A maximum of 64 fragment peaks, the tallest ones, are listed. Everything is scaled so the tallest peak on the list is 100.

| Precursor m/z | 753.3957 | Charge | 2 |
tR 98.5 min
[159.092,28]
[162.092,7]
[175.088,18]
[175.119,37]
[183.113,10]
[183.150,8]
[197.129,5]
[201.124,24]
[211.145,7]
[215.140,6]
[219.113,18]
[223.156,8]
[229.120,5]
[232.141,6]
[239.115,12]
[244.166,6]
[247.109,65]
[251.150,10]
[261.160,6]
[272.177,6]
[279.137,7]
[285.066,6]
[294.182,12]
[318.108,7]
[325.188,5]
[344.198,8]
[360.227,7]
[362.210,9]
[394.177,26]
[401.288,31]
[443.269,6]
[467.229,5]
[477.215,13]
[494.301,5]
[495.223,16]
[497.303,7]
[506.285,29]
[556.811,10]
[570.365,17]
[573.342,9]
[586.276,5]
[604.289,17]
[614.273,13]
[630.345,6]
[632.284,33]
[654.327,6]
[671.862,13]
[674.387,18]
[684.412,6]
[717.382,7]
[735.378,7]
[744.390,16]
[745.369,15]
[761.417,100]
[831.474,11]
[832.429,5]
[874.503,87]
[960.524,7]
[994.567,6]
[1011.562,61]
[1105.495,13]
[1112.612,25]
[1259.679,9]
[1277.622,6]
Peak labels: 162.092 -> a1, 175.119 -> y1, 183.113 -> int(LS-H2O), 201.124 -> int(LS), 219.113 -> a2, 223.156 -> int(HL-CO), 229.120 -> int(DL), 239.115 -> int(TH), 247.109 -> b2, 251.150 -> int(HL), 394.177 -> b3, 401.288 -> y3, 467.229 -> b8++, 477.215 -> b4-H2O, 495.223 -> b4, 506.285 -> y9++, 556.811 -> y10++, 573.342 -> y5, 604.289 -> a5, 614.273 -> b5-H2O, 630.345 -> y11++, 632.284 -> b5, 674.387 -> y6, 744.390 -> p-H2O++, 745.369 -> b6, 761.417 -> y7, 874.503 -> y8, 1011.562 -> y9, 1105.495 -> b10, 1112.612 -> y10, 1259.679 -> y11
Shortlist:
* (+26)-YGFTHLSTGDLLR (confidence 75%)
Measured neutral mass: 1504.777 Da

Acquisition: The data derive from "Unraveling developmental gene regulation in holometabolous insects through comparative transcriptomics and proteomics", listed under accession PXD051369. The biological source of the sample is Bombyx mori. Conditions of this sample: material: whole animal; time: pupa, day 3 post-pupation; stage: pupa. Enzyme used for proteolysis: trypsin. Mass spectrometer Orbitrap Exploris 480, fragmentation HCD.